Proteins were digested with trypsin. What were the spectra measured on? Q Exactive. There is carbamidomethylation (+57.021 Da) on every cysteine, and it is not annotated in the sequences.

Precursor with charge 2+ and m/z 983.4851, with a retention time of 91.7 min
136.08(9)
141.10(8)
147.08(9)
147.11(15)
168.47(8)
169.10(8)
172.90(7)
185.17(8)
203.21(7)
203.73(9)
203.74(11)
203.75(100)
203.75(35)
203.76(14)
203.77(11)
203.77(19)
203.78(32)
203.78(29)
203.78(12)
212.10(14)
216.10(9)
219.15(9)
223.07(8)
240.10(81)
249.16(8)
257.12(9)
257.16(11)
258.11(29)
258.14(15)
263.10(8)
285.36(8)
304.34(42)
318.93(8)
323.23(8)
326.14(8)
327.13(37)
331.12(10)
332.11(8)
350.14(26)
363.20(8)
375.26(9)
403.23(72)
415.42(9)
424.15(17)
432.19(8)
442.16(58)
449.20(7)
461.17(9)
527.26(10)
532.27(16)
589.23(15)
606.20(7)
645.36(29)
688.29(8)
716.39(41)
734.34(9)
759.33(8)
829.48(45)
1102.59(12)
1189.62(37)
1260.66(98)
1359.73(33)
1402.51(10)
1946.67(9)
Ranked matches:
1. EQSDFVASCILALEGAQK (prob. 99%)
Formula: C84H136N22O30S
Calculated mass: 1964.9513 Da
Backbone bonds with an ion: 11 of 17
Specificity: one end was not made by the enzyme
Order taken from the database: E1-Q2, S3-F5, C9-I10, G15-Q17
Assigned peaks: 147.11 y1; 216.10 internal QS; 240.10 b2-H2O; 257.12 internal GAQ; 257.16 y2-H2O; 258.11 b2; 258.14 y2-NH3; 263.10 internal DF; 327.13 b3-H2O; 331.12 internal QSD; 350.14 internal SDF; 403.23 y4; 432.19 internal ASCI; 442.16 b4-H2O; 449.20 internal SDFV; 532.27 y5; 589.23 b5-H2O; 645.36 y6; 688.29 b6-H2O; 716.39 y7; 759.33 b7-H2O; 829.48 y8; 1102.59 y10; 1189.62 y11; 1260.66 y12; 1359.73 y13